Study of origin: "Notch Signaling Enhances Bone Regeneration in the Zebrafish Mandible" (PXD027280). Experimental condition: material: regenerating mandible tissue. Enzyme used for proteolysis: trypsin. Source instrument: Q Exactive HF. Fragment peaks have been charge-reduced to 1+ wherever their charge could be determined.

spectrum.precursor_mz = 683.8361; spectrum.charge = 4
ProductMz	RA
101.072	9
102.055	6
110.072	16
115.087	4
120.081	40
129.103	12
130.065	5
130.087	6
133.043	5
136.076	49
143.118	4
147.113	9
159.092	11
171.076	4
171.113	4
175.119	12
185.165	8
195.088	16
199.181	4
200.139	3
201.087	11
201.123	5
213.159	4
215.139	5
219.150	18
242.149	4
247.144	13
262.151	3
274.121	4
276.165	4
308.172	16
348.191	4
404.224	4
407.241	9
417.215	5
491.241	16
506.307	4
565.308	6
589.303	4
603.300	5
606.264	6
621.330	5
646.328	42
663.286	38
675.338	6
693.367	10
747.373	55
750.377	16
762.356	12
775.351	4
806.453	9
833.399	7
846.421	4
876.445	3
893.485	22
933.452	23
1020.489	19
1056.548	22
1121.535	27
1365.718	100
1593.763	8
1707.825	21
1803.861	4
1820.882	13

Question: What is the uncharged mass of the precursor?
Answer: Neutral mass: 2731.315 Da; formula: (m/z − 1.00728) × 4.

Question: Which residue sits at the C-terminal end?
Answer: That is arginine (R).

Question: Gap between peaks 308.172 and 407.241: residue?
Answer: A gap of 99.069 fits valine (V), residue mass 99.068.

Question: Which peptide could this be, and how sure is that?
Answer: GHIVVDEFQNTSRPGVYAVGDVC(cam)GR (99%)

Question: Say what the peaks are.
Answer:
Imm-Q 101.07
Imm-E 102.06
Imm-H 110.07
Imm-F 120.08
Imm-C(cam) 133.04
Imm-Y 136.08
y1 175.12
b2 195.09
b3 308.17
b4 407.24
internal PGVY 417.22
y4 491.24
b5 506.31
y5 606.26
b6 621.33
y6 663.29
b7 750.38
y7 762.36
y8 833.40
b21²⁺ 1121.54
y15 1593.76
y16 1707.83

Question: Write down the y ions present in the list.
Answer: y1, y4, y5, y6, y7, y8, y15 and y16.

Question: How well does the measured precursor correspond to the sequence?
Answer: Calculation gives m/z 683.8357, hence an error of +0.6 ppm.